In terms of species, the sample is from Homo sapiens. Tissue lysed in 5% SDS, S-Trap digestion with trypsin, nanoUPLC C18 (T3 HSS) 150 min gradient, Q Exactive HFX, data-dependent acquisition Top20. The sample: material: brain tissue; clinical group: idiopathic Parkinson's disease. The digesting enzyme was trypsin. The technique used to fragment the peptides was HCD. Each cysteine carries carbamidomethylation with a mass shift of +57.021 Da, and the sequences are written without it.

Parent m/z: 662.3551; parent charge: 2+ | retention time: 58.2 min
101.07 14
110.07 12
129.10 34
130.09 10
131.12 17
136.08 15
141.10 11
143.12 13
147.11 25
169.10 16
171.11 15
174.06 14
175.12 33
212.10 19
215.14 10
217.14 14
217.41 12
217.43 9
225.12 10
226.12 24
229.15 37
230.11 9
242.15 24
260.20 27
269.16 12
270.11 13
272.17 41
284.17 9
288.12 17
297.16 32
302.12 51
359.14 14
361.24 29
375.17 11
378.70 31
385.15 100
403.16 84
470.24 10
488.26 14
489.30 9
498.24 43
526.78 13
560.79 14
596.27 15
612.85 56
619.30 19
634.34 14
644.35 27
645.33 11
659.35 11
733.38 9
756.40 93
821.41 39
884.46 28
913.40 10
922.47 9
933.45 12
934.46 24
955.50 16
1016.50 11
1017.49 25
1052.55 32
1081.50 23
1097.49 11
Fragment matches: y(1) +R at 175.12 | y(7) at 659.35 | y(8) +P at 756.40 | y(8)++ at 378.70 | y(10) +GA at 884.46 | y(11) +A at 955.50 | y(12) +P at 1052.55 | y(12)++ at 526.78 | b(2) +GL at 171.11 | a(2) at 143.12
Leading candidate: GLTPAGAPPTASGAR - confident, 99%
PTMs: none
Elemental formula: C56H94N18O19
Monoisotopic mass: 1322.6943 Da
Precursor mass error: +1.0 ppm
Bonds covered: 7 of 14
From protein: Paraneoplastic antigen-like protein 8B (PNMA8B, Q9ULN7)
Protein positions: 544-558
Organism: Homo sapiens